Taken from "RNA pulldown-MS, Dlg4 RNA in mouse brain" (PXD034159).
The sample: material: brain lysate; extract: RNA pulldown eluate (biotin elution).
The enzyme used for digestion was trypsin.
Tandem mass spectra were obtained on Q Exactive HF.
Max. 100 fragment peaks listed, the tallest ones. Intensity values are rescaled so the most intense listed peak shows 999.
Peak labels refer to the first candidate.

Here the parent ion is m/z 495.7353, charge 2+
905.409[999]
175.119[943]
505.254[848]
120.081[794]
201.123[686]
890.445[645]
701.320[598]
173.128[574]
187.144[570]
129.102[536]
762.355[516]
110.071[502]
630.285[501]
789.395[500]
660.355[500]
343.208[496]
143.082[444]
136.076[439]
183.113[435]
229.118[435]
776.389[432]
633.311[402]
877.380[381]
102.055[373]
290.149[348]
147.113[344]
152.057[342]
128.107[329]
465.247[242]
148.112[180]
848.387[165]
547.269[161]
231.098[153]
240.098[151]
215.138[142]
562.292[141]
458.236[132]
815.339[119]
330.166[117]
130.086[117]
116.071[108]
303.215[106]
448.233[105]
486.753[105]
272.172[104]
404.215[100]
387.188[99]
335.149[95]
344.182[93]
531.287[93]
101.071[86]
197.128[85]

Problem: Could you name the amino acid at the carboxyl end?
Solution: R = arginine.

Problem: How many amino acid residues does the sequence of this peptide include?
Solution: Number of residues: 8.

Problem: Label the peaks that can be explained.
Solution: 175.119 is y1 +R; 335.149 is y2 +C(cam); 448.233 is y3 +L; 505.254 is y4 +G; 633.311 is y5 +Q; 762.355 is y6 +E; 877.380 is y7 +D; 229.118 is b2 +LD; 201.123 is a2; 330.166 is a3; 101.071 is immonium Q; 102.055 is immonium E

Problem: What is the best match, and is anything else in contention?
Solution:
1. LDEQGLC(cam)R	99%